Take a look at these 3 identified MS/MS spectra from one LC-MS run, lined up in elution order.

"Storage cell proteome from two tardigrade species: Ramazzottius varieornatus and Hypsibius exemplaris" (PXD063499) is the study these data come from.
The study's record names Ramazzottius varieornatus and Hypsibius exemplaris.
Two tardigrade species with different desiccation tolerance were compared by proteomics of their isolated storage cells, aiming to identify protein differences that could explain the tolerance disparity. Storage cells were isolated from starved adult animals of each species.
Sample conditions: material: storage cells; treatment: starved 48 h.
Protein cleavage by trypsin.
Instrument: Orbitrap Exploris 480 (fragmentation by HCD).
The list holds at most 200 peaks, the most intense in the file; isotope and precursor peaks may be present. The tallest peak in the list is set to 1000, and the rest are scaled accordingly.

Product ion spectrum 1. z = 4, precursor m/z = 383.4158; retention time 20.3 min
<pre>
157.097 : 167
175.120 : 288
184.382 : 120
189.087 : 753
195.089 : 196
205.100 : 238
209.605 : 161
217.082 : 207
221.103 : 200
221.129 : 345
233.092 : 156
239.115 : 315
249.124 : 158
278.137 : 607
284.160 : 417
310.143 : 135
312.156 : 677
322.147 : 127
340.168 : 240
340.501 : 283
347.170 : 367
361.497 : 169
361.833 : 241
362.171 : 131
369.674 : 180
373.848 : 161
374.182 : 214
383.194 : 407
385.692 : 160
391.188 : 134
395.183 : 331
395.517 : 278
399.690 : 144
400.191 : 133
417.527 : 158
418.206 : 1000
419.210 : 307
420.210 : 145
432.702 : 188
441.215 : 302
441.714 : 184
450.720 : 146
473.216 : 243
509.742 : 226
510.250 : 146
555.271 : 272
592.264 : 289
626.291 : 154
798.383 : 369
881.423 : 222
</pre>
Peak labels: 175.120 [y1], 347.170 [y3], 418.206 [y4], 209.605 [y4^2+], 555.271 [y5], 278.137 [y5^2+], 626.291 [y6], 798.383 [y8], 399.690 [y8^2+], 473.216 [y9^2+], 361.497 [y10^3+], 592.264 [y11^2+], 395.183 [y11^3+], 217.082 [b2], 400.191 [y4-H2O], 391.188 [y8-NH3^2+], 881.423 [y9-CH4SO], 441.215 [y9-CH4SO^2+], 189.087 [a2], 221.103 [int(TH-H2O)], 239.115 [int(TH)], 395.517 [y11^3+ iso1], 419.210 [y4 iso1], 420.210 [y4 iso2], 441.714 [y9-CH4SO^2+ iso1]
Proposed peptide: DTMTHM(ox)ATAHAGDR (prob. 0.95)
Protein: LEA9 (RvY_18030-1, A0A1D1W4A6); Protein positions: 100-113; Order not fixed by the main ion series: D1-T2, A7-T8, G12-D13

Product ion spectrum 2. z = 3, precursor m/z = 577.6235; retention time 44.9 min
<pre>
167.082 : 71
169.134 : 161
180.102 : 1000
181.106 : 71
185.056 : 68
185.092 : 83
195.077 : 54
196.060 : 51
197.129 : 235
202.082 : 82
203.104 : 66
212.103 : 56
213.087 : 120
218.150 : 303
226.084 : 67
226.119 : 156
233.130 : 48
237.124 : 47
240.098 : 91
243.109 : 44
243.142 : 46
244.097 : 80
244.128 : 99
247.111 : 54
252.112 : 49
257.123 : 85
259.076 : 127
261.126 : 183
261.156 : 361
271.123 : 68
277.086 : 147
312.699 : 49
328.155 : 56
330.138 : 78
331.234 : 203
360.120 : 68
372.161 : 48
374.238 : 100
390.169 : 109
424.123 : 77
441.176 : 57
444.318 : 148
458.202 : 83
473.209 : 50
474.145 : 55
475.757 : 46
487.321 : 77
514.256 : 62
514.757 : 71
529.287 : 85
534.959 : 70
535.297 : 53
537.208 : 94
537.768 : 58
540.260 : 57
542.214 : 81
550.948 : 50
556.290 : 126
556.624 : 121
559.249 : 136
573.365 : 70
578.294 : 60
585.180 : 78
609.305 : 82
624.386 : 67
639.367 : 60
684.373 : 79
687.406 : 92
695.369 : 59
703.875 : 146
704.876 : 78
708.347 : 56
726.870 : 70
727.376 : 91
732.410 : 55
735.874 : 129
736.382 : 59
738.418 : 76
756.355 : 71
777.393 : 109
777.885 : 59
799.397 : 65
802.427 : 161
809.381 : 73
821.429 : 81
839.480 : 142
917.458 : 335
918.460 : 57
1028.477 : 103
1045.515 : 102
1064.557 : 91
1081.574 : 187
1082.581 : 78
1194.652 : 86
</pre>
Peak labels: 261.156 [y2], 374.238 [y3], 487.321 [y4], 624.386 [y5], 312.699 [y5^2+], 738.418 [y6], 839.480 [y7], 1081.574 [y9], 1194.652 [y10], 735.874 [y12^2+], 809.381 [y13^2+], 261.126 [b2], 390.169 [b3], 537.208 [b4], 244.128 [y2-NH3], 475.757 [y8-NH3^2+], 1064.557 [y9-NH3], 703.875 [y12-CH4SO^2+], 726.870 [y12-H2O^2+], 777.393 [y13-CH4SO^2+], 197.129 [b2-CH4SO], 372.161 [b3-H2O], 473.209 [b4-CH4SO], 233.130 [a2], 556.290 [precursor-CH4SO^3+], 424.123 [int(M(ox)EM(ox))], 458.202 [int(NQTN)], 556.624 [precursor-CH4SO^3+ iso1], 727.376 [y12-H2O^2+ iso1], 736.382 [y12^2+ iso1], 1082.581 [y9 iso1]
Proposed peptide: LM(ox)EM(ox)INQTNHLINK (prob. 0.99)
Protein: PCI domain-containing protein (RvY_15653-1, A0A1D1VVN6); Protein positions: 433-446; Order not fixed by the main ion series: N6-Q7, N13-K14

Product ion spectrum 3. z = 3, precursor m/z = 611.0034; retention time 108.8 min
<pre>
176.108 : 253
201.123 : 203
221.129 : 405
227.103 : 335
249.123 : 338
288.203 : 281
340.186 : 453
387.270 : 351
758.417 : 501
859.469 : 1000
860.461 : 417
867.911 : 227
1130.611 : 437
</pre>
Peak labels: 288.203 [y2], 387.270 [y3], 758.417 [y6], 1130.611 [y10], 249.123 [b2], 221.129 [a2], 201.123 [int(IS)], 227.103 [int(PE)], 340.186 [int(PEL)]
Proposed peptide: FTPELISAITDQQVIR (prob. 0.90)
Order not fixed by the main ion series: F1-T2, P3-I6, S7-T10, D11-Q13, I15-R16